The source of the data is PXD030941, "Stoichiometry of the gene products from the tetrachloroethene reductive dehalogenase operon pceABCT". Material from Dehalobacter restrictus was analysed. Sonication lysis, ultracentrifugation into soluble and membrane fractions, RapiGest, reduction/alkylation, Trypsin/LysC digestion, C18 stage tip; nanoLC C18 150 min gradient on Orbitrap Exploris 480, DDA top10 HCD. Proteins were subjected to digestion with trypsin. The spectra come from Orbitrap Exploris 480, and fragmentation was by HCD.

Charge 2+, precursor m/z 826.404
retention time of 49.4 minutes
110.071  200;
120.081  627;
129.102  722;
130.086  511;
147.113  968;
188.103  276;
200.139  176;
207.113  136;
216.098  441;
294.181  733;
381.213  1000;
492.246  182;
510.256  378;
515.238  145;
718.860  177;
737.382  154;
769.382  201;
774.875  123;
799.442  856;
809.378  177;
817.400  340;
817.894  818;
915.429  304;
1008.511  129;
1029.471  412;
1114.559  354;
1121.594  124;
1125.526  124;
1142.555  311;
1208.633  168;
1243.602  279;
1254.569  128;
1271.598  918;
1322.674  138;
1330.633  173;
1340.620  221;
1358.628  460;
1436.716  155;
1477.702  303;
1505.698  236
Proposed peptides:
1. NTNNSIRDNIESFK: 0.99
PTMs: none
Backbone bonds with an ion: 12 of 13
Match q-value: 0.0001
Source protein: Dinitrogenase iron-molybdenum cofactor biosynthesis protein (GQ588_01670, A0A857DFP3)
Protein's organism: Dehalobacter restrictus
Peak labels: 120.081 [F immonium], 129.102 [y1-H2O], 130.086 [y1-NH3], 147.113 [y1], 188.103 [a2], 216.098 [b2], 294.181 [y2], 381.213 [y3], 492.246 [y4-H2O], 510.256 [y4], 515.238 [b9 2+], 718.860 [y12 2+], 737.382 [y6], 769.382 [y13 2+], 817.400 [parent-H2O 2+], 817.894 [parent-NH3 2+], 915.429 [b8], 1008.511 [y8], 1029.471 [b9], 1114.559 [a10], 1121.594 [y9], 1125.526 [b10-NH3], 1142.555 [b10], 1208.633 [y10], 1243.602 [a11], 1254.569 [b11-NH3], 1271.598 [b11], 1322.674 [y11], 1330.633 [a12], 1340.620 [b12-H2O], 1358.628 [b12], 1436.716 [y12], 1477.702 [a13], 1505.698 [b13]